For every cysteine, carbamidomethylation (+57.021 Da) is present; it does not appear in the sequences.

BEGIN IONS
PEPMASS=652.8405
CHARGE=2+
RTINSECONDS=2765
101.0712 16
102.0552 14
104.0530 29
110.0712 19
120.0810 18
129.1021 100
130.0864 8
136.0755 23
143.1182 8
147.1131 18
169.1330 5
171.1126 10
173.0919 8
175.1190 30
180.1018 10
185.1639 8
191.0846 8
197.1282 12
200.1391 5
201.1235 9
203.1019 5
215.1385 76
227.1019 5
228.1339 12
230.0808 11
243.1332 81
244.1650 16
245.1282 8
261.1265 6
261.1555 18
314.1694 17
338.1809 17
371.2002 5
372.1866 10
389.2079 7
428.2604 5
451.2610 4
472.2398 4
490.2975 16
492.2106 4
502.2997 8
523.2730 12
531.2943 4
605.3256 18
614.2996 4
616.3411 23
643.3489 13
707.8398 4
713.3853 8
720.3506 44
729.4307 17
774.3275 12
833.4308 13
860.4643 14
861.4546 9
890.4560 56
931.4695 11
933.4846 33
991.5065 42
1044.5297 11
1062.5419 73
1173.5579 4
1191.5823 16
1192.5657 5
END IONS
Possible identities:
#1 IEATGIDDTTLR, 99%
Modified residues: none
Molecular formula: C54H93N15O22
Error: +3.4 ppm
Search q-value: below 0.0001
Taxon: Nasonia vitripennis
Neutral mass: 1303.666 Da
Order not fixed by the main ion series: T9-L11
Fragment annotation:
243.1332  b2
215.1385  a2
1062.5419  y10
890.4560  y8
720.3506  y6
991.5065  y9
175.1190  y1
605.3256  y5
314.1694  b3
490.2975  y4
1191.5823  y11
102.0552  imm(E)
833.4308  y7
1044.5297  y10-H2O
171.1126  GI internal
173.0919  AT internal
143.1182  GI-CO internal
203.1019  TT internal
472.2398  b5

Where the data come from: The sample was prepared from Nasonia vitripennis. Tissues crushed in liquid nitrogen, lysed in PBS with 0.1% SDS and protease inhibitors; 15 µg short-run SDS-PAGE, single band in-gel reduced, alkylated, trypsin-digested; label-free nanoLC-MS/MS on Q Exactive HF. The enzyme used for digestion was trypsin. Instrument of acquisition: Q Exactive HF.